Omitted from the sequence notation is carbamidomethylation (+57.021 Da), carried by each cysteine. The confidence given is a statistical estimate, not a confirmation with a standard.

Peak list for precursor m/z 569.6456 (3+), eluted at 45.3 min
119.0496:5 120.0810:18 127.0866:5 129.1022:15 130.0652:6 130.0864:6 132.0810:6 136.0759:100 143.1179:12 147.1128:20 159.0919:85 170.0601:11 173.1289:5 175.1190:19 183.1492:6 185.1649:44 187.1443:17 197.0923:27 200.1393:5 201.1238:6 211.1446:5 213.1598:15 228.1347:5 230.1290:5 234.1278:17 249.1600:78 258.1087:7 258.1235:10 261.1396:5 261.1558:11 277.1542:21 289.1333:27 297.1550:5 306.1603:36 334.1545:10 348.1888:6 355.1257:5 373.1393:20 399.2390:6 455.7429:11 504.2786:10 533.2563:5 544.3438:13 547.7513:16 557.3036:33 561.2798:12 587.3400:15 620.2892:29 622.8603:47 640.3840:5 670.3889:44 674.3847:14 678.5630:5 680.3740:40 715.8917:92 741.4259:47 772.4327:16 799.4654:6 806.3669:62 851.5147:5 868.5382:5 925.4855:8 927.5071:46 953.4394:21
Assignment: YLADAGFTPVVLERR (confidence 0.99)
PTMs: none | Chemical formula: C78H123N21O22 | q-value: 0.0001 | From protein: Phytoene dehydrogenase (pds, P29273) | Measured neutral mass: 1705.915 Da
Fragment ions: 136.0759 [imm. Y], 715.8917 [y13^2], 249.1600 [a2], 622.8603 [y11^2], 680.3740 [y12^2], 277.1542 [b2], 175.1190 [y1], 120.0810 [imm. F], 772.4327 [y14^2], 587.3400 [y10^2], 258.1087 [int(ADA)], 348.1888 [b3], 851.5147 [y7-NH3], 868.5382 [y7]
Looks chimeric with: WFWSEQEK (2+, m/z 570.26): 147.1128 [y1], 334.1545 [b2], 533.2563 [y4], 620.2892 [y5], 806.3669 [y6], 953.4394 [y7]

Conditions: This one is from Synechocystis sp. PCC 6803 substr. GT-I. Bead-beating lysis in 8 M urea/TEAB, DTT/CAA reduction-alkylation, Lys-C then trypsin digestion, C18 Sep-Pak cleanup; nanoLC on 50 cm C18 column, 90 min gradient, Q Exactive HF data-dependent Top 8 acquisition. Sample details: strain: PCC 6803 substrain GT-I; material: cells; medium: BG-11; setting: turbidostat photobioreactor, artificial day-night light regime, 7% CO2. The proteins underwent trypsin digestion. Which instrument and fragmentation? Q Exactive HF and HCD.